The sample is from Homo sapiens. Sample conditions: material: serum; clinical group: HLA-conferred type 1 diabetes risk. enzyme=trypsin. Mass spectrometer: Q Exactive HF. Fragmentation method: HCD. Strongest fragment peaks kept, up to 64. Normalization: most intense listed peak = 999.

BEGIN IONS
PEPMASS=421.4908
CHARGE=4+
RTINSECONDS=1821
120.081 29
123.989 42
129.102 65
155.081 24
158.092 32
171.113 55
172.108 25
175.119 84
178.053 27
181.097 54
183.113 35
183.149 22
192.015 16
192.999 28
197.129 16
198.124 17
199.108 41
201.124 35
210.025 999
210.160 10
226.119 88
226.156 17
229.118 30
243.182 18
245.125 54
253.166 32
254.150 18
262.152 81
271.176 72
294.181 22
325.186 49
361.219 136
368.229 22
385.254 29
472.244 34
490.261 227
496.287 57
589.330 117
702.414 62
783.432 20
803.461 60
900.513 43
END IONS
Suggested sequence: [+43.0058]-KVPQVSTPTLVEVSR, 90%
Modified residues: carbamylation on the N-terminus
Theoretical neutral mass: 1681.9363 Da
Error: -1.3 ppm
Intensity explained: 52%
Bonds covered: 12 of 14
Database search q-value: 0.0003
Peak labels: 490.261 -> y4 | 361.219 -> y3 | 589.330 -> y5 | 226.119 -> int(PQ) | 175.119 -> y1 | 262.152 -> y2 | 271.176 -> b2 | 702.414 -> y6 | 803.461 -> y7 | 496.287 -> b4 | 171.113 -> int(TP-CO) | 245.125 -> y2-NH3 | 181.097 -> int(TP-H2O) | 325.186 -> int(VPQ) | 900.513 -> y8 | 199.108 -> int(TP) | 201.124 -> int(VE-CO) | 253.166 -> b2-H2O | 158.092 -> y1-NH3 | 229.118 -> int(VE) | 172.108 -> b1 | 368.229 -> b3 | 783.432 -> b7 | 243.182 -> a2 | 254.150 -> b2-NH3 | 198.124 -> int(PQ-CO) | 197.129 -> int(VP)